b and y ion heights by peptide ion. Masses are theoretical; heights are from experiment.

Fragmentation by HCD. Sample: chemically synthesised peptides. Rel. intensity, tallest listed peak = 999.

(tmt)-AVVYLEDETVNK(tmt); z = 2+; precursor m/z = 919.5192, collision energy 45
[
(301.2073, 999) [b1];
(376.2757, 130) [y1];
(400.2757, 819) [b2];
(490.3187, 130) [y2];
(499.3441, 470) [b3];
(589.3871, 40) [y3];
(662.4075, 190) [b4];
(690.4348, 30) [y4];
(775.4915, 50) [b5];
(819.4774, 20) [y5];
(904.5341, 20) [b6];
(1019.5611, 40) [b7];
(1148.6036, 10) [b8]
]

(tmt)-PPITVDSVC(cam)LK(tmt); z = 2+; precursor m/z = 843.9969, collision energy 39
[
(327.2230, 190) [b1];
(376.2757, 999) [y1];
(424.2757, 90) [b2];
(489.3598, 390) [y2];
(537.3598, 380) [b3];
(638.4075, 410) [b4];
(649.3904, 689) [y3];
(737.4759, 170) [b5];
(748.4589, 150) [y4];
(852.5028, 599) [b6];
(939.5349, 240) [b7];
(950.5178, 240) [y6];
(1038.6033, 100) [b8];
(1049.5863, 120) [y7];
(1150.6339, 160) [y8];
(1198.6339, 70) [b9];
(1263.7180, 30) [y9];
(1311.7180, 30) [b10];
(1360.7708, 150) [y10]
]

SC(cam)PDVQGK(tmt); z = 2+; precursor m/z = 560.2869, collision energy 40
[
(248.0699, 380) [b2];
(330.7157, 40) [y4^2];
(376.2757, 220) [y1];
(433.2972, 999) [y2];
(436.7556, 649) [y6^2];
(460.1497, 40) [b4];
(559.2181, 20) [b5];
(561.3558, 879) [y3];
(660.4242, 370) [y4];
(775.4511, 200) [y5];
(872.5039, 549) [y6]
]